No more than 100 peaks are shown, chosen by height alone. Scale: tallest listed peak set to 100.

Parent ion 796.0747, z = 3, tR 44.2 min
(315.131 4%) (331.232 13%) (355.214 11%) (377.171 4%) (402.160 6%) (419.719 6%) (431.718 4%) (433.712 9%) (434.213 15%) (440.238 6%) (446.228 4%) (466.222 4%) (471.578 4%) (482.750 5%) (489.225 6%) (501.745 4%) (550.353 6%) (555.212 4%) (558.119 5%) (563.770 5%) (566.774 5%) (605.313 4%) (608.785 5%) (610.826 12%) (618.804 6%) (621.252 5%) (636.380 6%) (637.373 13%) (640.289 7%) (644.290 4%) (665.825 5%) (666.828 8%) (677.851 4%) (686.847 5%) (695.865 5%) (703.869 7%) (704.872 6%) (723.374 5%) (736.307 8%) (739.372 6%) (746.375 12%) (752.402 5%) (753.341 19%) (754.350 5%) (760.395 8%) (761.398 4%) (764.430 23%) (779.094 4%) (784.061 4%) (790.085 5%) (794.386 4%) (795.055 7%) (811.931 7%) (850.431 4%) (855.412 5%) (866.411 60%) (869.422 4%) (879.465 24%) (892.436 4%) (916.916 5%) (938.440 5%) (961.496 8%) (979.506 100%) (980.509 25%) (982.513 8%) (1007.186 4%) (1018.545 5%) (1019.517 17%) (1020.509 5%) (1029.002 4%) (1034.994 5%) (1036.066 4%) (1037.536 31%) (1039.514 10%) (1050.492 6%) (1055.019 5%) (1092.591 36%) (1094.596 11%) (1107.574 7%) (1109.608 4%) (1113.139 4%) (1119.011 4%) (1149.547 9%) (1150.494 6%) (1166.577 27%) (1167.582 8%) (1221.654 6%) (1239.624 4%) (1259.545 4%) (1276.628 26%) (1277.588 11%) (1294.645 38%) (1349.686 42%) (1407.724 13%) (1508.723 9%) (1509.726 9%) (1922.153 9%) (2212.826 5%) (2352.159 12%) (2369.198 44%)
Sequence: EAMGHNLIILQEGTDQSAFALK [98%]
Modified residues: none
Bonds covered: 11 of 21
Protein: Blue (Type 1) copper domain protein (Fjoh_2412, A5FH82)
Order not shown by the fragments: E1-L7, S17-F19, A20-K22
Matched peaks: 315.13 = internal QEG, 331.23 = y3, 377.17 = b7++, 431.72 = y8-NH3++, 433.71 = b8++, 440.24 = y8++, 610.83 = b11++, 636.38 = y6, 666.83 = b12-NH3++, 703.87 = b13++, 736.31 = b7-NH3, 752.40 = y14-NH3++, 753.34 = b7, 754.35 = b7 M+1, 764.43 = y7, 790.09 = prec-H2O+++, 866.41 = b8, 879.47 = y8, 961.50 = b9-H2O, 979.51 = b9, 980.51 = b9 M+1, 1019.52 = y10-H2O, 1037.54 = y10, 1055.02 = b20-H2O++, 1092.59 = b10, 1149.55 = y11-NH3, 1166.58 = y11, 1167.58 = y11 M+1, 1276.63 = y12-H2O, 1277.59 = y12-NH3, 1294.65 = y12, 1349.69 = b12, 1407.72 = y13

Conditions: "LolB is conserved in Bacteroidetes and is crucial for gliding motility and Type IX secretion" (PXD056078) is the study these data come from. Organism: Flavobacterium johnsoniae. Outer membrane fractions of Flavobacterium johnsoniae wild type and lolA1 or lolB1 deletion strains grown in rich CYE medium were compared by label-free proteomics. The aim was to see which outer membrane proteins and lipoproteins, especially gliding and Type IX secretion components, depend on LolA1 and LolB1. The enzyme used for digestion was trypsin. The instrument was timsTOF Pro.